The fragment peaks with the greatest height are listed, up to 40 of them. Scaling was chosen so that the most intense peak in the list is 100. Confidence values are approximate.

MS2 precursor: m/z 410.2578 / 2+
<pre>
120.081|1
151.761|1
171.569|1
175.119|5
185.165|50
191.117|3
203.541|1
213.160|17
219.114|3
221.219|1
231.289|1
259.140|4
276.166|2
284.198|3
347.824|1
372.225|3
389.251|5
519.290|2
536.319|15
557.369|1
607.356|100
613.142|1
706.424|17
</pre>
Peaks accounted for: y_1 +R at 175.12 | y_2 +T at 276.17 | y_3 +L at 389.25 | y_4 +F at 536.32 | y_5 +A at 607.36 | y_6 +V at 706.42 | b_2 +LV at 213.16 | b_3 +A at 284.20 | y_2-NH3 at 259.14 | y_3-NH3 at 372.23 | y_4-NH3 at 519.29 | a_2 at 185.17 | internal AF-CO at 191.12 | internal AF at 219.11 | imm F at 120.08
Candidates, best first:
1. LVAFLTR (confident, 99%)
Calculated mass: 818.5014 Da | Precursor error: -0.5 ppm | Bond coverage: 6 of 6 | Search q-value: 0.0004 | Protein match: Nucleoside diphosphate kinase (ndk, A0A0D8FYY3) | Position in protein: 61-67 | Organism: Ferrimicrobium acidiphilum | Observed mass: 818.501 Da | Specificity: one end was not made by the enzyme | Order not shown by the fragments: none

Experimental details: Taxon: Ferrimicrobium acidiphilum DSM 19497. The study asks which respiratory proteins let the acidophilic actinobacterium Ferrimicrobium acidiphilum oxidise extracellular ferrous iron, combining in situ absorbance kinetics on intact cells with genomic and proteomic analysis. For the proteome, a single cell pellet was digested and fractionated offline into 12 fractions, each analysed by LC-MS/MS. Experimental condition: strain: DSM 19497; material: cells. Enzyme: trypsin. Spectra from Orbitrap Fusion, fragmentation method HCD.